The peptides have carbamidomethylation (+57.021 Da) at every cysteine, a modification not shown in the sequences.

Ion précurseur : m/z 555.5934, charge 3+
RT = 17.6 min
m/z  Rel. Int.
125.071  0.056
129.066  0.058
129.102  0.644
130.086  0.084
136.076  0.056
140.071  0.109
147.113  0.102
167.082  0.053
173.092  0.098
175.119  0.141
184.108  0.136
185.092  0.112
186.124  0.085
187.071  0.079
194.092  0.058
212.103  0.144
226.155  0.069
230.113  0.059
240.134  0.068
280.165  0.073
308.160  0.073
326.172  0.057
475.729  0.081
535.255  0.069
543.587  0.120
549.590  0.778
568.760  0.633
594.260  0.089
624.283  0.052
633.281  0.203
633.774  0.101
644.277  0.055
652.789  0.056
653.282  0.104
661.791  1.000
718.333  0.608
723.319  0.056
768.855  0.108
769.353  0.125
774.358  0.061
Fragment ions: 175.12 -> y(1); 475.73 -> y(8) 2+; 568.76 -> y(10) 2+; 633.28 -> y(11) 2+; 661.79 -> y(12) 2+; 718.33 -> y(13) 2+; 768.86 -> y(14) 2+; 230.11 -> b(2); 652.79 -> y(12)-H2O 2+; 653.28 -> y(12)-NH3 2+; 212.10 -> b(2)-H2O; 326.17 -> b(3)-NH3; 549.59 -> prec-H2O 3+; 187.07 -> int GE; 769.35 -> y(14) 2+ M+1
Putative IDs: {"QTLGEGERAECGTTR": "99%"}
PTMs: only the fixed ones; Chemical formula: C64H109N23O27S; Precursor error: -0.0 ppm; Matched intensity: 62%; Bond coverage: 7 of 14; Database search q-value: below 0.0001; Order not fixed by the main ion series: G6-E7, R8-T14

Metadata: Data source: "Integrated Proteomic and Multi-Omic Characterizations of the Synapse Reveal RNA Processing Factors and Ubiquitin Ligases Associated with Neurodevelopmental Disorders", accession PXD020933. Organisms in this study: Homo sapiens and Mus musculus. Recorded for this sample: strain: hiPSC-derived induced neurons; material: induced neurons; time: 3 weeks; extract: postsynaptic density fraction. enzyme=trypsin. The fragmentation method was HCD, and the measurements were made on Q Exactive.